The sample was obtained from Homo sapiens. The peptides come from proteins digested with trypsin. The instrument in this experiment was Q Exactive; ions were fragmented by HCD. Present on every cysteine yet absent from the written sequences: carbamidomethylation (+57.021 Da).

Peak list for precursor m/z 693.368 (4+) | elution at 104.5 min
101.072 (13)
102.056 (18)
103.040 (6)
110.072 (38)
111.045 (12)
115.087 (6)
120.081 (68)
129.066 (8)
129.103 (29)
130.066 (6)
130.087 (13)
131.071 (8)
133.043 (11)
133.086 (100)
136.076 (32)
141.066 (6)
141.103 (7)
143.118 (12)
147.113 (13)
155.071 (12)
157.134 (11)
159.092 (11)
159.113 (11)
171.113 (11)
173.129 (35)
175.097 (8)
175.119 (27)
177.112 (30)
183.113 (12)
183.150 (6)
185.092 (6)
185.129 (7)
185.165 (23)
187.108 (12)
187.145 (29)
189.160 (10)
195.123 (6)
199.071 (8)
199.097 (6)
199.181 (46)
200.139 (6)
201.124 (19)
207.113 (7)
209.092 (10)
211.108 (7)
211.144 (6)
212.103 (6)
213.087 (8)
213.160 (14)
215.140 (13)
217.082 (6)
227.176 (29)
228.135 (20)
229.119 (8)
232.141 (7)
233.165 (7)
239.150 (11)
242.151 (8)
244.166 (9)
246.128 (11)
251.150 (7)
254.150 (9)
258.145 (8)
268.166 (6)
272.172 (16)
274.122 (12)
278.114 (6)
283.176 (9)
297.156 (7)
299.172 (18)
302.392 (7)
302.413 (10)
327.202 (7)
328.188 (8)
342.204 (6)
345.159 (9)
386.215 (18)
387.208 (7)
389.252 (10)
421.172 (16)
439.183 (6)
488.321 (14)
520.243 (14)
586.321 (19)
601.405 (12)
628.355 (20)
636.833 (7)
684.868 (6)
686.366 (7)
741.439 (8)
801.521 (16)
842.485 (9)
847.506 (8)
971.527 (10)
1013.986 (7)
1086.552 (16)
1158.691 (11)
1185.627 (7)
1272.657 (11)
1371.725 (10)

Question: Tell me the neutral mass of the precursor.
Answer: That works out to 2769.443 Da: (m/z − 1.00728) × 4.

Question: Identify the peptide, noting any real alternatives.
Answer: INALTAASEAACLIVSVDETIK[GG]NPR (0.99)

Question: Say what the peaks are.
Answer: 175.12 = y1, 228.14 = b2, 628.36 = y4, 102.06 = immonium E, 299.17 = b3, 386.22 = y3, 272.17 = y2, 1086.55 = y8, 1272.66 = y10, 133.04 = immonium C(cam), 1371.73 = y11, 971.53 = y7, 842.49 = y6, 741.44 = y5, 1185.63 = y9, 211.11 = b2-17, 636.83 = y10^2, 686.37 = y11^2, 200.14 = a2

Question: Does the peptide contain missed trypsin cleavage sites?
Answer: Zero missed sites.

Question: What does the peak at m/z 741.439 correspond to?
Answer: Ion y5 is the peak at m/z 741.439: the last 5 residues (IKNPR), charge 1+.